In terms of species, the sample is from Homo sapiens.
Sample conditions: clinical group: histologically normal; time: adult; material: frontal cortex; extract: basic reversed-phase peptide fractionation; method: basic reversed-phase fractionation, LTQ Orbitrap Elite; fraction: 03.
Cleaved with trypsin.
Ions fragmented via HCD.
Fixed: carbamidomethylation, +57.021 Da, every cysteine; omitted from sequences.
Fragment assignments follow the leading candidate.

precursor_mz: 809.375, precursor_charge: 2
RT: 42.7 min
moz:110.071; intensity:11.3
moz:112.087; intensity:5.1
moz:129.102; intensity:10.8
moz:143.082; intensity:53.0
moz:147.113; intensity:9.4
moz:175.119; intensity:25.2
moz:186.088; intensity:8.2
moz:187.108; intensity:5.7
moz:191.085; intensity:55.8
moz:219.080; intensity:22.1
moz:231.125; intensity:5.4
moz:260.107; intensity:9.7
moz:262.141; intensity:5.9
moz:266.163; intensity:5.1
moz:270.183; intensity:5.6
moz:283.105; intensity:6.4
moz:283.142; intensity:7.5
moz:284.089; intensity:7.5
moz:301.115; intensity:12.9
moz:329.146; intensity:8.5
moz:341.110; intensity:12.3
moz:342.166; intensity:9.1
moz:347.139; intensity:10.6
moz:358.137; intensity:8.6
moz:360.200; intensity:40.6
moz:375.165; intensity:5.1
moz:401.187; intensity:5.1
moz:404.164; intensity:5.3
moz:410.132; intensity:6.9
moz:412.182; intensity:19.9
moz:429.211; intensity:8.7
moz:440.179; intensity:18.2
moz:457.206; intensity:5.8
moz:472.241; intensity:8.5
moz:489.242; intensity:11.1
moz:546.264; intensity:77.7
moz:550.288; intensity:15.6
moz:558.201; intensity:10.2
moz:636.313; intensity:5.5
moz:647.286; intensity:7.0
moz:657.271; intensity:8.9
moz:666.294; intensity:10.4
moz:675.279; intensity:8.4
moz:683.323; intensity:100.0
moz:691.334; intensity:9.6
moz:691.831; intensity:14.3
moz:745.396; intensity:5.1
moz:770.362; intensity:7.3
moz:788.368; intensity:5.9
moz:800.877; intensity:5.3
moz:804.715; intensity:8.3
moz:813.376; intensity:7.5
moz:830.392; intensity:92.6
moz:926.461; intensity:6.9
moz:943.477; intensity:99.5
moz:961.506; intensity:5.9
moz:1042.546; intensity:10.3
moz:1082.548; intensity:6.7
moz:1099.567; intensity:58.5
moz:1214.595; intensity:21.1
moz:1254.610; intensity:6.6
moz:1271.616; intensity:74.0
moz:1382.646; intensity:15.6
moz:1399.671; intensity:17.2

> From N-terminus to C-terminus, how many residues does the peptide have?
15 amino acid residues.

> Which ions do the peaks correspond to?
175.119 y1, 360.200 y3, 489.242 y4, 546.264 y5, 683.323 y6, 830.392 y7, 943.477 y8, 472.241 y8(2+), 1042.546 y9, 1099.567 y10, 550.288 y10(2+), 1214.595 y11, 1271.616 y12, 636.313 y12(2+), 1399.671 y13, 219.080 b2, 347.139 b3, 404.164 b4, 675.279 b7, 788.368 b8, 666.294 y6-NH3, 1082.548 y10-NH3, 1382.646 y13-NH3, 691.334 y13-H2O(2+), 691.831 y13-NH3(2+), 558.201 b6-H2O, 657.271 b7-H2O, 191.085 a2, 647.286 a7, 186.088 internal QG, 260.107 internal MQ, 270.183 internal GVL, 301.115 internal QGD, 329.146 internal GDGV, 358.137 internal QGDG, 110.071 Imm-H, 112.087 Imm-R-NH3

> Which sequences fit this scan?
SMQGDGVLFHGEGQR
Probability correct: 0.99
Also possible: none

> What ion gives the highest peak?
m/z 683.323 represents y6, namely the last 6 residues (HGEGQR), charge 1+.